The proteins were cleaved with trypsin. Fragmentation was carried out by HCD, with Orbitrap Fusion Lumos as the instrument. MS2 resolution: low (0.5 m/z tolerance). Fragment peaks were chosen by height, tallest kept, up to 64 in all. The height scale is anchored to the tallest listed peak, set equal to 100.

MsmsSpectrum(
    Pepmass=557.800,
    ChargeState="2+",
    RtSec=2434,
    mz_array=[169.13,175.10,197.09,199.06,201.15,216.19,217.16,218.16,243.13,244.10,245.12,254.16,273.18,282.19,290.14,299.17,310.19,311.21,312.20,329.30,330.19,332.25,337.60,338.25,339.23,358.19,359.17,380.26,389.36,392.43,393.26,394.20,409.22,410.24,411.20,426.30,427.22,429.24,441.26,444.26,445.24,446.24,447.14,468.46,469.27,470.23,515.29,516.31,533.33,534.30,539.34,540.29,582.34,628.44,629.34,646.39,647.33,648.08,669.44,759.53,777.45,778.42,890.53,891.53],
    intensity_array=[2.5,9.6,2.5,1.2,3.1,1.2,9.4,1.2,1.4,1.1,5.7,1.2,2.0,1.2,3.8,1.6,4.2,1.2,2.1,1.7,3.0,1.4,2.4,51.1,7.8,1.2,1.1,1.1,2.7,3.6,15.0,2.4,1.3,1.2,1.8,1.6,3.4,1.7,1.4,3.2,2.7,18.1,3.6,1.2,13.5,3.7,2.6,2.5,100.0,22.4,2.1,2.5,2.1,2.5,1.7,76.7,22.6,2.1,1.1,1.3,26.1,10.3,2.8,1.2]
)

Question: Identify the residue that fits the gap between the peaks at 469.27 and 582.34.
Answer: A residue mass of 113.08, that of leucine or isoleucine (L/I), matches the observed gap of 113.07.

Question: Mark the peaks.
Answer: 175.10 y1 +R | 290.14 y2 +D | 446.24 y4 +GV | 533.33 y5 +S | 646.39 y6 +I | 777.45 y7 +M | 890.53 y8 +L | 338.25 b3 +[-17.0265]-QIL | 469.27 b4 +M | 582.34 b5 +I | 273.18 y2-NH3 | 515.29 y5-H2O | 628.44 y6-H2O | 197.09 a2 | 310.19 a3 | 447.14 y4 13C | 470.23 b4 13C | 534.30 y5 13C | 647.33 y6 13C | 778.42 y7 13C | 891.53 y8 13C

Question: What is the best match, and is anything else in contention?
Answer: [-17.0265]-QILMISGVDR, probability 99%